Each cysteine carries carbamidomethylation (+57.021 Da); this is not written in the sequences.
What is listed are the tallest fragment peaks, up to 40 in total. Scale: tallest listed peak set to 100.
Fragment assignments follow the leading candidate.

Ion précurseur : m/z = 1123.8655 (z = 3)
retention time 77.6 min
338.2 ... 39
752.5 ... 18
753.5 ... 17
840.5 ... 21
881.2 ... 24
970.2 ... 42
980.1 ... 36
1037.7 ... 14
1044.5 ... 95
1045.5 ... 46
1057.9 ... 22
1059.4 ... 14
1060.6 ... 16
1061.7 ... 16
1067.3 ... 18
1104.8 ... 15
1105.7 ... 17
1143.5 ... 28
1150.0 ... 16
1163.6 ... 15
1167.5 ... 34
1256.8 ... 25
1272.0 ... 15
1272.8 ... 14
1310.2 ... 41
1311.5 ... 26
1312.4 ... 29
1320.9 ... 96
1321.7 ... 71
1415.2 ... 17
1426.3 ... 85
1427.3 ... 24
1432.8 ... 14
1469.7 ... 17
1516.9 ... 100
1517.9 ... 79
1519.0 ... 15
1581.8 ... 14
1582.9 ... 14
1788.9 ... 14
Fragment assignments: 1516.9 is b28^2+, 1320.9 is y23^2+, 1044.5 is y8, 1045.5 is y8 M+1, 970.2 is y17^2+, 338.2 is y2, 980.1 is y26^3+, 1167.5 is y20^2+, 1143.5 is y9, 1311.5 is y23-H2O^2+, 1256.8 is y10 or b24-H2O^2+, 881.2 is y23^3+, 1057.9 is b20^2+, 840.5 is y6, 1067.3 is y28^3+, 1163.6 is b22^2+, 1272.0 is y22^2+, 1581.8 is y13, 1582.9 is y13 M+1, 1788.9 is b17, 1037.7 is b10
Possible identities:
1. AVFDSPLPPLPCDGSVNPDLLVGFSHYDYR plus a sodium ion in place of a proton (+21.982 Da), site not determined | 40%

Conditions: The sample originates from Trypanosoma brucei brucei TREU927. Sample conditions: strain: TREU927; material: affinity-purified mitoribosomal small subunit assembly intermediate. The enzyme used for digestion was trypsin. Spectra were acquired on LTQ Orbitrap Elite. Fragment m/z values are accurate only to about 0.5.